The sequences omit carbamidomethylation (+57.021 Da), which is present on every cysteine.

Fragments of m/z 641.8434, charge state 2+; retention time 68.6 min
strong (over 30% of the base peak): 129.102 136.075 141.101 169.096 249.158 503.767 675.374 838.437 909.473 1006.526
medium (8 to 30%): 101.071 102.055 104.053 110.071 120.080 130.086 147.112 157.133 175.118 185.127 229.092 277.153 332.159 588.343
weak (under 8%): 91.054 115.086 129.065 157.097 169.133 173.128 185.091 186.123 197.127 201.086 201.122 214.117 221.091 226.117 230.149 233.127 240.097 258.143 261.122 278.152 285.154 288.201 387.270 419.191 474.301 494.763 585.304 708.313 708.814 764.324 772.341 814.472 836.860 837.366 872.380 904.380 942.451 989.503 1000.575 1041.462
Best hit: IYPAYSNSVLR
Match probability: 0.99
Other possibilities: none close
Modified residues: none; Molecular formula: C59H91N15O17; Mass error: +0.4 ppm; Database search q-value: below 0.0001; Precursor neutral mass: 1281.672 Da
Peak labels: y1+ = 175.12, y2+ = 288.20, y3+ = 387.27, y4+ = 474.30, y5+ = 588.34, y6+ = 675.37, y7+ = 838.44, y8+ = 909.47, y9+ = 1006.53, y9++ = 503.77, y10++ = 585.30, b2+ = 277.15, y9-NH3+ = 989.50, y9-H2O++ = 494.76, a2+ = 249.16, int. PA-CO = 141.10, int. PA = 169.10, int. YP-CO = 233.13, int. YP = 261.12, int. YPA = 332.16, int. PAYS = 419.19, immonium Y = 136.08

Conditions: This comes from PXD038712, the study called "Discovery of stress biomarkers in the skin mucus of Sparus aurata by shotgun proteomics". The sample was obtained from Sparus aurata. The sample: material: skin mucus; treatment: hypoxia. The protease used was trypsin. The measurements were made on Q Exactive.